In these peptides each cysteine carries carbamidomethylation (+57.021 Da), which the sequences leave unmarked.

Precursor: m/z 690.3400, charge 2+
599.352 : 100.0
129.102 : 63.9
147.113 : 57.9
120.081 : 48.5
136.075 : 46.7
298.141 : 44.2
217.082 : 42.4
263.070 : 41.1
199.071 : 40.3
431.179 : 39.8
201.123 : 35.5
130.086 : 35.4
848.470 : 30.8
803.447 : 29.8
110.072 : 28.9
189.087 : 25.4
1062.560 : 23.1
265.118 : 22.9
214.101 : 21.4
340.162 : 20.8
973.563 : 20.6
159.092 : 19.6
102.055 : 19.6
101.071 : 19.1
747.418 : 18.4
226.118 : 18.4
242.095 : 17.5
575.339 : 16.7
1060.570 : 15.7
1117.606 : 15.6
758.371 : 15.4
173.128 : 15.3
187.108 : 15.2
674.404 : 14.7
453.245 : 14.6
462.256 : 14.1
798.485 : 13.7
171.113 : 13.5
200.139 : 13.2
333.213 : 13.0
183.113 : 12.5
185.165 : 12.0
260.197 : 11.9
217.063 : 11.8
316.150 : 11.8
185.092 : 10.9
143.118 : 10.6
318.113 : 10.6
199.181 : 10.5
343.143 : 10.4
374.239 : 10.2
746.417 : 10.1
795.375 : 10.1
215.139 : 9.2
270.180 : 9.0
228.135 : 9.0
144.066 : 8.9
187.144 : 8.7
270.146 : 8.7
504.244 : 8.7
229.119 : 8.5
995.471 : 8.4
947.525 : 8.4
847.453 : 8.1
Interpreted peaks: 147.113 y1 +K, 333.213 y3 +SV, 462.256 y4 +E, 575.339 y5 +I, 674.404 y6 +V, 803.447 y7 +E, 973.563 y9 +GL, 1117.606 y11 +GS, 263.070 b2 +M[Oxidation]D, 129.102 y1-H2O, 130.086 y1-NH3, 199.071 b2-CH4SO, 298.141 int. ESV-H2O, 316.150 int. ESV, 102.055 immonium E
Candidates:
#1 M[Oxidation]DGSGLEVIESVK [very high]
Modifications: oxidation on M1
Elemental formula: C57H98N14O23S
Theoretical neutral mass: 1378.6650 Da
Error: +0.3 ppm
Matched intensity: 32%
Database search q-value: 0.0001
Protein match: Low-density lipoprotein receptor-related protein 1 isoform X1 (lrp1ab, A0A8M9PTJ2)
Position in protein: 1776-1788
Protein's organism: Danio rerio

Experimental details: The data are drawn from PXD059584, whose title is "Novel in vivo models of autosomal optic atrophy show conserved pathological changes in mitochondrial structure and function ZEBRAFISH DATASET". The sample is from Danio rerio. Experimental condition: material: larval heads. Digest: trypsin. MS/MS acquired on Q Exactive. Where isotope peaks gave a fragment's charge, it was converted to its singly charged m/z.